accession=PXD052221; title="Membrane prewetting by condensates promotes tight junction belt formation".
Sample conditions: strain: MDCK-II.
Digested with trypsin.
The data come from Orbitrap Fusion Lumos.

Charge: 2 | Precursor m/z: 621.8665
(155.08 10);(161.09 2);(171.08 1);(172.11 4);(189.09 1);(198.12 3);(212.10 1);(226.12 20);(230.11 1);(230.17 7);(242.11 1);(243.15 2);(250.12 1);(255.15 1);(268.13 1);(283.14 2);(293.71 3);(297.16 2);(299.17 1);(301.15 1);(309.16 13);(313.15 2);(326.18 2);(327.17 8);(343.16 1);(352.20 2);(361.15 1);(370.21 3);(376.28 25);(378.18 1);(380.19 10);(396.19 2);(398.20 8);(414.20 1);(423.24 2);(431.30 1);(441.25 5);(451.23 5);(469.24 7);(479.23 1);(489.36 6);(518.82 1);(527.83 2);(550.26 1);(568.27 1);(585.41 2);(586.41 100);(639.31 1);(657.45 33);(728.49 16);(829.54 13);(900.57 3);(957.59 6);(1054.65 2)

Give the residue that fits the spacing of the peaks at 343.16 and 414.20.
Gap 71.04: alanine (A), residue mass 71.04.

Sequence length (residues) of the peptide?
Peptide length = 11 residues.

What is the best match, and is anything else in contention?
TSPGATAAPIK[TMT6plex] (99%)

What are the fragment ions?
* 376.28 = y1
* 489.36 = y2
* 586.41 = y3
* 657.45 = y4
* 728.49 = y5
* 829.54 = y6
* 900.57 = y7
* 957.59 = y8
* 1054.65 = y9
* 527.83 = y9++
* 189.09 = b2
* 343.16 = b4
* 414.20 = b5
* 518.82 = y9-H2O++
* 171.08 = b2-H2O
* 268.13 = b3-H2O
* 396.19 = b5-H2O
* 568.27 = b7-H2O
* 639.31 = b8-H2O
* 161.09 = a2
* 155.08 = internal PG
* 212.10 = internal GAT-H2O
* 226.12 = internal PGA
* 230.11 = internal GAT
* 242.11 = internal SPG
* 301.15 = internal GATA
* 313.15 = internal SPGA
* 327.17 = internal PGAT
* 398.20 = internal PGATA
* 469.24 = internal PGATAA
* 230.17 = intact tag

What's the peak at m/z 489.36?
m/z 489.36 represents y2, namely the last 2 residues (IK), charge 1+.

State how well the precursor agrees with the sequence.
Computed m/z 621.8664, giving +0.2 ppm error.

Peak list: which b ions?
b2, b4 and b5.

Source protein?
Macrophage-capping protein (CAPG, A0A8P0TSP9), residues 211 to 221 (other genes whose proteins hold it: 3).